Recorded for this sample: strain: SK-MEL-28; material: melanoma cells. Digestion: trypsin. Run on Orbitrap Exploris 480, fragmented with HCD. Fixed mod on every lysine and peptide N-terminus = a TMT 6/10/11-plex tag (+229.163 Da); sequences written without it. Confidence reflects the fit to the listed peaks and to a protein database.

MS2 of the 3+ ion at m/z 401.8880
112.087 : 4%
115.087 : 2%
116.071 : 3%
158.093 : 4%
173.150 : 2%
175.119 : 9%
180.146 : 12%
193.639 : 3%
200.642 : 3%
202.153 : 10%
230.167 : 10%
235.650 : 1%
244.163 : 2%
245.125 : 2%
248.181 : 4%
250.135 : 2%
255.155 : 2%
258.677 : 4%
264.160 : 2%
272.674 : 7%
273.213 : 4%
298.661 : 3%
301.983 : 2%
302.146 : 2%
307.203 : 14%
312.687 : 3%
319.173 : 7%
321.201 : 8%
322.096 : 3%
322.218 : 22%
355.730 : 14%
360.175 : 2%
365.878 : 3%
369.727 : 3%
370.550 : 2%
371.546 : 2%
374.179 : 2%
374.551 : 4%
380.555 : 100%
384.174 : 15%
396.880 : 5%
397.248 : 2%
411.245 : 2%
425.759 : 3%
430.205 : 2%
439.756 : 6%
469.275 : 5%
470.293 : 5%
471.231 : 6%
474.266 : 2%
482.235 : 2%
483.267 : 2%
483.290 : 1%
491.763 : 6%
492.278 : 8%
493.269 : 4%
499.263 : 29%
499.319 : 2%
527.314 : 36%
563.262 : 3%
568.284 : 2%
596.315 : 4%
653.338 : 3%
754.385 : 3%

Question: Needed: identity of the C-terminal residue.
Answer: Arginine, R.

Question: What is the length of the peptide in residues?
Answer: Residue count: 9.

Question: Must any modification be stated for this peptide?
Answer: Yes, this peptide carries oxidation on M6.

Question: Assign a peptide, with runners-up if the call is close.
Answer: RTGPPM(+15.99)GSR (0.99)

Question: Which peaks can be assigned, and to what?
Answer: 175.12 -> y1, 319.17 -> y3, 563.26 -> y5, 193.64 -> b1^2+, 244.16 -> b2^2+, 272.67 -> b3^2+, 321.20 -> b4^2+, 369.73 -> b5^2+, 158.09 -> y1-NH3, 245.13 -> y2-NH3, 302.15 -> y3-NH3, 499.26 -> y5-CH4SO, 596.32 -> y6-CH4SO, 653.34 -> y7-CH4SO, 754.39 -> y8-CH4SO, 470.29 -> b2-NH3, 235.65 -> b2-NH3^2+, 527.31 -> b3-NH3, 264.16 -> b3-NH3^2+, 312.69 -> b4-NH3^2+, 380.56 -> precursor-CH4SO^3+, 112.09 -> R-NH3 immonium

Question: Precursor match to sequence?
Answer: m/z (calc) = 401.8870; error = +2.4 ppm.

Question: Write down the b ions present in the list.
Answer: b1, b2, b3, b4 and b5.

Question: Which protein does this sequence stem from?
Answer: Eukaryotic translation initiation factor 4H (EIF4H, Q15056), residues 175 to 183.